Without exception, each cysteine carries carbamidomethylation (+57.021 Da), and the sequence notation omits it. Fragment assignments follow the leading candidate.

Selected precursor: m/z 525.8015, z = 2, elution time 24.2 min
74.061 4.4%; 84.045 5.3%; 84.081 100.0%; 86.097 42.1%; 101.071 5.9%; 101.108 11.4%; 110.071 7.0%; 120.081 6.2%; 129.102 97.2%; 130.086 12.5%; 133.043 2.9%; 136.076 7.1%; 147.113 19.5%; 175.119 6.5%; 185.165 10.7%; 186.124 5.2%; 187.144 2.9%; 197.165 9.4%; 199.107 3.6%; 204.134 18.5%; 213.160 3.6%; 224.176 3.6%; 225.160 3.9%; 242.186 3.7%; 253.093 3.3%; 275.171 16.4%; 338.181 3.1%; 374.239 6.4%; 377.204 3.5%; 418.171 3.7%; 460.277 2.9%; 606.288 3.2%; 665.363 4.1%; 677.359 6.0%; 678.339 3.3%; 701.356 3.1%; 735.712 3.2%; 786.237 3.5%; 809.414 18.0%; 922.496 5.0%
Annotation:
- y1, 147.113
- y2, 204.134
- y3, 275.171
- y4, 374.239
- y7, 665.363
- y9, 809.414
- y10, 922.496
- b2, 242.186
- b7, 677.359
- y1-H2O, 129.102
- y1-NH3, 130.086
- y2-H2O, 186.124
- b2-H2O, 224.176
- b2-NH3, 225.160
- a1, 101.108
- K-NH3 immonium, 84.081
- L/I immonium, 86.097
- F immonium, 120.081
Candidate sequences:
* KLGSGSFVAGK | secure
Theoretical neutral mass: 1049.5869 Da
Matched intensity: 79%
Bonds covered: 7 of 10
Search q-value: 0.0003
From protein: Glutathione S-transferase rho (LOC115578778, A0A671U2H0)
Location: 153-163
Stretches of unproven order: G3-S4, G5-F7

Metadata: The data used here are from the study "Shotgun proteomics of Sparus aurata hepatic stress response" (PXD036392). The sample comes from Sparus aurata. Sample conditions: material: liver; trial: net handling; time: 45 days. The digest was prepared with trypsin. The data come from Q Exactive.